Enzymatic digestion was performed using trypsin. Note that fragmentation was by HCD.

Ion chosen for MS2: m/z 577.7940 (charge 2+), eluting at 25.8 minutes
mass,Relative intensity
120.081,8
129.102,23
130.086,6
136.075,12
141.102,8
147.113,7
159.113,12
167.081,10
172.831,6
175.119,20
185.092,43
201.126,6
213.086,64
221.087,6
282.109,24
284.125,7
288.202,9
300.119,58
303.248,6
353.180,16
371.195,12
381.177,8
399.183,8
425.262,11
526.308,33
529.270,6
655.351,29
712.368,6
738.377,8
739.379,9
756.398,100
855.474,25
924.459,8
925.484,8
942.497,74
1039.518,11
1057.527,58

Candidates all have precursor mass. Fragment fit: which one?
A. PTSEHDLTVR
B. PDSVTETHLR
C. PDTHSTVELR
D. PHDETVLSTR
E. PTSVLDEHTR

Candidate B: PDSVTETHLR. b and y ions that find a matching peak: 3 for A, 13 for B, 6 for C, 3 for D and 3 for E.

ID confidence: 99%
Interpreted peaks: [(175.12, "y1"), (185.09, "a2"), (213.09, "b2"), (282.11, "b3-H2O"), (288.20, "y2"), (300.12, "b3"), (371.20, "a4"), (381.18, "b4-H2O"), (399.18, "b4"), (425.26, "y3"), (526.31, "y4"), (529.27, "y9^2+"), (655.35, "y5"), (739.38, "y6-NH3"), (756.40, "y6"), (855.47, "y7"), (925.48, "y8-NH3"), (942.50, "y8"), (1039.52, "y9-H2O"), (1057.53, "y9")]